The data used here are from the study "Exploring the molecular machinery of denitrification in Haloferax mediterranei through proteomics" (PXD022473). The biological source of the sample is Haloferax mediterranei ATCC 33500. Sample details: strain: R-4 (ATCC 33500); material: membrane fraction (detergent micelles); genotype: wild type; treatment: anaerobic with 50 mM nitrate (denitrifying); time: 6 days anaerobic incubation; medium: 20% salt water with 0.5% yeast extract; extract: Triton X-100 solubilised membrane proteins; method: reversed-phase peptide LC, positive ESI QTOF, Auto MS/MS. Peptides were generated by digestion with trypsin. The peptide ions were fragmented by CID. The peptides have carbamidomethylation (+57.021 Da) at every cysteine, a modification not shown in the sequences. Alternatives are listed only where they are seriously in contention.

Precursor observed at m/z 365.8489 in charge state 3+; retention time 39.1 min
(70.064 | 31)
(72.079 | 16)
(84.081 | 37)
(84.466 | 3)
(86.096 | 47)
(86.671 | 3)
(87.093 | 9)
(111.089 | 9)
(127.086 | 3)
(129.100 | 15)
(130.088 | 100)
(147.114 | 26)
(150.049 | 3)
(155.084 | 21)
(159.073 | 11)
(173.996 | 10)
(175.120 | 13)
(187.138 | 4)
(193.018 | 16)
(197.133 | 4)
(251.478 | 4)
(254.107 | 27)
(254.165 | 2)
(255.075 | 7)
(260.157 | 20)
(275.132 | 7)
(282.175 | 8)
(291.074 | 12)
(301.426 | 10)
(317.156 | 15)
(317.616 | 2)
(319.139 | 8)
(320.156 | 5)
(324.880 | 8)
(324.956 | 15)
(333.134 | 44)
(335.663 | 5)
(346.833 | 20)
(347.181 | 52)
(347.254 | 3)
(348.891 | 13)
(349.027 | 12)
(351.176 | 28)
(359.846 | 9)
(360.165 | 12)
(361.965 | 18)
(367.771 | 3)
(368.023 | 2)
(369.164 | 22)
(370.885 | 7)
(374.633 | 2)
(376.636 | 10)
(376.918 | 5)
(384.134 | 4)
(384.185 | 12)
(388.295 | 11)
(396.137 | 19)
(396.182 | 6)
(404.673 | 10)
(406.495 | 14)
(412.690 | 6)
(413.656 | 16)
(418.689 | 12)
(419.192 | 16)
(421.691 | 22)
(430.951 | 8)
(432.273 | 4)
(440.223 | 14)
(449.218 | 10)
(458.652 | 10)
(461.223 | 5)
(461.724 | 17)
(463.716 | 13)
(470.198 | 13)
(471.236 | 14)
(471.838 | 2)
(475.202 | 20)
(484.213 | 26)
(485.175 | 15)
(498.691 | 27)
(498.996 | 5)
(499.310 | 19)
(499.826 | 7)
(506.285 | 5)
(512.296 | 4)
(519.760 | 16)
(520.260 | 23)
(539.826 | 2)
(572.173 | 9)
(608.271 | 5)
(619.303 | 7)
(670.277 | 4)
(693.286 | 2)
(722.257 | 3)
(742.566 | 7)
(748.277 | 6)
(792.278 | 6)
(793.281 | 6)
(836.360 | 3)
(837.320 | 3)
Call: GPVTAAETAIK with a calcium ion in place of two protons (+37.947 Da); the site is not settled, 90%
Source protein: Uncharacterized protein (HFX_5226, I3R9Z8) | Protein's organism: Haloferax mediterranei
Annotation: P immonium 70.064; V immonium 72.079; K-NH3 immonium 84.081; L/I immonium 86.096; a2 127.086; y1-NH3 130.088; y1 147.114; b2 155.084; y6 2+ 335.663; parent-H2O 3+ 359.846; y8-H2O 2+ 412.690; y4 432.273; y9 2+ 471.236; y10 2+ 519.760; b9 836.360